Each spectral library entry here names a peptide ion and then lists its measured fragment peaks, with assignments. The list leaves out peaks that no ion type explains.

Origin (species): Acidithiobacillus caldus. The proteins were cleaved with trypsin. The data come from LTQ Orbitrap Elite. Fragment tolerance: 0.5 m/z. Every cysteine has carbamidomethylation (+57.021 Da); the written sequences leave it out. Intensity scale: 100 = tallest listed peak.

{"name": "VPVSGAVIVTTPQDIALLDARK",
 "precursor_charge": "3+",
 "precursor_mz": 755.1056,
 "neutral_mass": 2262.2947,
 "mz_values": [296.2, 374.2, 383.2, 414.2, 440.3, 450.3, 483.3, 489.3, 493.3, 511.3, 512.3, 582.4, 602.3, 610.4, 620.4, 670.9, 721.5, 722.5, 771.0, 822.6, 823.6, 827.5, 877.1, 899.6, 912.6, 923.6, 941.1, 984.6, 1006.6, 1034.2, 1239.7, 1240.7],
 "intensity_values": [4, 12, 4, 5, 3, 3, 3, 7, 3, 22, 5, 4, 4, 21, 27, 23, 36, 100, 26, 14, 6, 80, 38, 10, 21, 8, 31, 68, 8, 54, 13, 8],
 "label": ["b3", "y3", "b4", "y11(3+)", "b5", "y8(2+)", "a6", "y4", "b6-H2O", "b6", "b6 isotope", "a7", "y5", "b7", "y11(2+)", "y12(2+)", "y13(2+)", "y21(3+)", "y14(2+)", "b9", "b9 isotope", "y15(2+)", "y16(2+)", "y8", "y17(2+)", "b10", "y18(2+)", "y19(2+)", "b11-H2O", "y20(2+)", "y11", "y11 isotope"]}
Chance of being right: 0.99

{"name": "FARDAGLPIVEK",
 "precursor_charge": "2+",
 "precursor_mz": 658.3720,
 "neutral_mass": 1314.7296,
 "mz_values": [258.1, 276.1, 357.2, 375.3, 414.7, 490.3, 544.2, 585.4, 649.4, 703.5, 731.4, 732.4, 755.6, 826.6, 913.5, 941.6, 942.6, 1012.7, 1040.6, 1041.6, 1169.7, 1170.7],
 "intensity_values": [16, 10, 8, 29, 15, 18, 23, 57, 58, 21, 75, 26, 5, 9, 21, 69, 31, 11, 100, 29, 60, 18],
 "label": ["y2-H2O", "y2", "b3-H2O or y3-H2O", "b3 or y3", "b8(2+)", "b4", "b5-NH3", "y5", "p-H2O(2+)", "a7", "b7", "b7 isotope", "y7", "y8", "a9", "y9", "y9 isotope", "a10", "b10", "b10 isotope", "b11", "b11 isotope"]}
Chance of being right: 0.99

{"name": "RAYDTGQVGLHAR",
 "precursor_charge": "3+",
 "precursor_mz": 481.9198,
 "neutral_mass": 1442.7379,
 "mz_values": [157.1, 175.1, 246.2, 277.1, 323.7, 326.7, 383.3, 387.7, 391.2, 396.7, 469.8, 476.3, 496.4, 506.3, 553.4, 554.4, 599.8, 607.4, 608.4, 652.5, 653.5, 664.3, 665.4, 792.4, 793.5, 891.5, 892.5, 948.5, 949.5],
 "intensity_values": [3, 6, 7, 15, 19, 25, 28, 8, 5, 10, 38, 19, 17, 31, 100, 27, 13, 19, 6, 32, 10, 20, 6, 55, 19, 6, 4, 5, 2],
 "label": ["y1-H2O", "y1", "y2", "y5(2+)", "b6-H2O(2+)", "y6(2+)", "y3", "b7-H2O(2+)", "b3", "b7(2+)", "y9(2+)", "p-H2O(3+)", "y4", "b4", "y5", "y5 isotope", "b11(2+) or y11-H2O(2+)", "b5", "b5 isotope", "y6", "y6 isotope", "b6", "b6 isotope", "b7", "b7 isotope", "b8", "b8 isotope", "b9", "b9 isotope"]}
Chance of being right: 0.99